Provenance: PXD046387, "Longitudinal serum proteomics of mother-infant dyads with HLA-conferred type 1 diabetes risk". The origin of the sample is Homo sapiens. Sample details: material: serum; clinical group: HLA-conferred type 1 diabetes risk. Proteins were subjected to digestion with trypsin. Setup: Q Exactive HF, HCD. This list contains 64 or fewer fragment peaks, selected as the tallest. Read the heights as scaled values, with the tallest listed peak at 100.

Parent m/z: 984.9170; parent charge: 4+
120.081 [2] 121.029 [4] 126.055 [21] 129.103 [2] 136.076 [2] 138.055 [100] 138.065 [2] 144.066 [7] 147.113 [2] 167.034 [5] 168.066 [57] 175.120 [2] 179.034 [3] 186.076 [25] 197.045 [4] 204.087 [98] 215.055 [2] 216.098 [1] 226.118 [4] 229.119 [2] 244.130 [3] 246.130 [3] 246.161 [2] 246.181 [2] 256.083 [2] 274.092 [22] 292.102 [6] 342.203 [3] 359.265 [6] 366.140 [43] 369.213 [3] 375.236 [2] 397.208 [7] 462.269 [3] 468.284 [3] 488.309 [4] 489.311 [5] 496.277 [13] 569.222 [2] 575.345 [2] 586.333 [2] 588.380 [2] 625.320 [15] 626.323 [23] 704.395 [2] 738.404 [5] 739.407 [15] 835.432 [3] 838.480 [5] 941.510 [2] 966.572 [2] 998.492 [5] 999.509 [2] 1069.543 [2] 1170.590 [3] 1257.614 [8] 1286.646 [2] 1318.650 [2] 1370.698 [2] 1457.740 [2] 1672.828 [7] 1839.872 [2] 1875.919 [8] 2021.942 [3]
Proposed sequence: N[+2262.8143]TSISTAYMELSSLR via the M+1 peak
Match confidence: very likely
Could also be: none close
Mods: an N-glycan of composition HexNAc5Hex5Fuc1NeuAc1 on N1
Formula: C157H259N25O88S
Theoretical neutral mass: 3934.6281 Da
Source protein: Immunoglobulin heavy variable 1-8 (IGHV1-8, P0DP01)
Position in protein: 92-106
Species: Homo sapiens
Observed mass: 3935.639 Da (M+1 peak)
Residues whose order the peaks leave open: N1-T2, S13-L14
Peak annotations:
120.081 [2](?) 121.029 [4](?) 126.055 [21](?) 129.103 [2](?) 136.076 [2](imm(Y)) 138.055 [100](HexNAc fragment) 138.065 [2](?) 144.066 [7](HexNAc fragment) 147.113 [2](?) 167.034 [5](?) 168.066 [57](HexNAc-2H2O) 175.120 [2](y1) 179.034 [3](?) 186.076 [25](HexNAc-H2O) 197.045 [4](?) 204.087 [98](HexNAc) 215.055 [2](?) 216.098 [1](b2) 226.118 [4](?) 229.119 [2](?) 244.130 [3](?) 246.130 [3](?) 246.161 [2](?) 246.181 [2](?) 256.083 [2](?) 274.092 [22](NeuAc-H2O) 292.102 [6](NeuAc) 342.203 [3](?) 359.265 [6](?) 366.140 [43](HexHexNAc) 369.213 [3](?) 375.236 [2](y3) 397.208 [7](?) 462.269 [3](y4) 468.284 [3](?) 488.309 [4](?) 489.311 [5](?) 496.277 [13](?) 569.222 [2](?) 575.345 [2](y5) 586.333 [2](?) 588.380 [2](?) 625.320 [15](?) 626.323 [23](?) 704.395 [2](y6) 738.404 [5](?) 739.407 [15](?) 835.432 [3](y7) 838.480 [5](?) 941.510 [2](?) 966.572 [2](?) 998.492 [5](y8) 999.509 [2](?) 1069.543 [2](y9) 1170.590 [3](y10) 1257.614 [8](y11) 1286.646 [2](?) 1318.650 [2](?) 1370.698 [2](y12) 1457.740 [2](y13) 1672.828 [7](Y0) 1839.872 [2](?) 1875.919 [8](Y1) 2021.942 [3](Y1+Fuc)